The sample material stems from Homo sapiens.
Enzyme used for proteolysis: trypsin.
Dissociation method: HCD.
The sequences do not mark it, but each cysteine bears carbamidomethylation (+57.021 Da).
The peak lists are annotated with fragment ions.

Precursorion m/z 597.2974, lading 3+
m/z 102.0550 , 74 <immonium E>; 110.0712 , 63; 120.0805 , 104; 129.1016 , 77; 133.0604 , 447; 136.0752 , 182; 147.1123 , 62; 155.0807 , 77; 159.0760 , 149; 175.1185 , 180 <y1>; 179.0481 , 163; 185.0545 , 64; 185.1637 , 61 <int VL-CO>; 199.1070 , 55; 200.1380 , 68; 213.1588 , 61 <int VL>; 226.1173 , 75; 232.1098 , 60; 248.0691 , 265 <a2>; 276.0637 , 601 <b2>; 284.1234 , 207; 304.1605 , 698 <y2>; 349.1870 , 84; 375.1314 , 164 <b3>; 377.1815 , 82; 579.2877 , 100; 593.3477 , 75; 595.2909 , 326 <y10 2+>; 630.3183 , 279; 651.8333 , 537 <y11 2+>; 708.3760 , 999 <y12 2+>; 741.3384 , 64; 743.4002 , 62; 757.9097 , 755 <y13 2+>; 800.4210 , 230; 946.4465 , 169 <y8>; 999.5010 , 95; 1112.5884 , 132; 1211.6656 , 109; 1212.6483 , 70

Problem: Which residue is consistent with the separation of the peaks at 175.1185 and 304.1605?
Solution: Between the peaks lies a gap of 129.0420, matching glutamate (E), for which the residue mass is 129.0426.

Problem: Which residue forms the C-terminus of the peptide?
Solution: R, that is, arginine.

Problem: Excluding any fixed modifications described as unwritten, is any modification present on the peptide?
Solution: Yes, this peptide has deamidation on N1.

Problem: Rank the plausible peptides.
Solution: N(+0.98)CVLLSRPEISTDER
Chance of being right: 99%
Alternatives: -

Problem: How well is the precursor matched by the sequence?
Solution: +1.5 ppm, based on a calculated m/z of 597.2965.

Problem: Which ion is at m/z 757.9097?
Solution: m/z 757.9097 is assigned as y13 2+, that is, the last 13 residues (VLLSRPEISTDER), charge 2+.

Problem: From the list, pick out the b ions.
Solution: b2 and b3.